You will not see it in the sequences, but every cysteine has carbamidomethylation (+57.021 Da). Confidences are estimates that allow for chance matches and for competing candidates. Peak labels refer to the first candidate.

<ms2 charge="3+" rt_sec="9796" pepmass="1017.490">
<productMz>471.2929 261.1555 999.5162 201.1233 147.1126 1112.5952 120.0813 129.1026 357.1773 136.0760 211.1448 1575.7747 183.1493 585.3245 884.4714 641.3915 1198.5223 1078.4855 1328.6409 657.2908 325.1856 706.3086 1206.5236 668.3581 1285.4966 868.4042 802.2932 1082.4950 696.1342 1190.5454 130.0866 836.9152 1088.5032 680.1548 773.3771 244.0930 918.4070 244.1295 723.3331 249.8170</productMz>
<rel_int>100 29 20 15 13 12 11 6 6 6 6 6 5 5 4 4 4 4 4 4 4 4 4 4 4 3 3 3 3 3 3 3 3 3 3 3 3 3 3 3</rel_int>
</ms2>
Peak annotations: 120.0813 F immonium; 129.1026 y1-H2O+; 130.0866 y1-NH3+; 147.1126 y1+; 183.1493 internal PI-CO; 201.1233 b2+; 211.1448 internal PI; 244.0930 internal EN; 244.1295 y2-NH3+; 261.1555 y2+; 325.1856 internal PIN; 357.1773 b4-H2O+; 471.2929 y4+; 585.3245 b6+; 641.3915 y6+; 668.3581 b7-H2O+; 999.5162 y9+; 1112.5952 y10+; 1575.7747 y14+
Matches:
- VTSSPITSEEESNLSNDFIDENGLPINK via the M+1 peak: 90%
Molecular formula: C129H205N33O52; Theoretical neutral mass: 3048.4411 Da; Intensity explained: 77%; Bonds covered: 9 of 27; Observed mass: 3049.448 Da (M+1 peak); Stretches of unproven order: V1-T2, S3-I6, T7-L14, S15-F18, D20-N22, G23-L24, P25-I26

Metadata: Taxon: Homo sapiens. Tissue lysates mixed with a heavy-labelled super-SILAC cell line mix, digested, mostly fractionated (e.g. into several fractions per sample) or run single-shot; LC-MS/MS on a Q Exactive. Experimental condition: strain: MCF7; material: cell line. The digesting enzyme was trypsin. The method of fragmentation was HCD.